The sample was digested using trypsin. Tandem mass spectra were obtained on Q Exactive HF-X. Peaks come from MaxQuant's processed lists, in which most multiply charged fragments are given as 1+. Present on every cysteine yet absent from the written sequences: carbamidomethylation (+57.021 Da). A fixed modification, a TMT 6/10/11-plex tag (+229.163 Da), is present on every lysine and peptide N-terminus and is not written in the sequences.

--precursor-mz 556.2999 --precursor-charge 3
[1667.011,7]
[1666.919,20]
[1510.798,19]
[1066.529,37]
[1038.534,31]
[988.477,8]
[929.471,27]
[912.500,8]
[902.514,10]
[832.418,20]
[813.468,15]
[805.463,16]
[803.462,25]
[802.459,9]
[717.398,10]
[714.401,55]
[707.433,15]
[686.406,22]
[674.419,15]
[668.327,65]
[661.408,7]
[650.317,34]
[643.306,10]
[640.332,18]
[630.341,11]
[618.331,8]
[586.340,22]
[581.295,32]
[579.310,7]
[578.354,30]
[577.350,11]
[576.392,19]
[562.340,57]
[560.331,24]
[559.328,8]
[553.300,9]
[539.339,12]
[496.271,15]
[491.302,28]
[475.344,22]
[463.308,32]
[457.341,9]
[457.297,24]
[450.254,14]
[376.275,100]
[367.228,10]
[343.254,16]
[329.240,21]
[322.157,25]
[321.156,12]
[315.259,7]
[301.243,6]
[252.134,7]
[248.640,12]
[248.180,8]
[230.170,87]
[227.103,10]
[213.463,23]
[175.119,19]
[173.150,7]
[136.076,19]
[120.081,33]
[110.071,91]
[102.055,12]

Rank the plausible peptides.
YGMSPPGSVADK [near certain]

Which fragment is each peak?
y1 at 376.275, cleaved tag at 230.170, b4 at 668.327, y3 at 562.340, b4-H2O at 650.317, b3 at 581.295, y2 at 491.302, immonium Y at 136.076, a4 at 640.332, y6 at 805.463, b2 at 450.254, y7 at 902.514, a3 at 553.300, b8-H2O at 988.477, y4 at 661.408, internal-PPG at 252.134

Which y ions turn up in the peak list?
y1, y2, y3, y4, y6 and y7.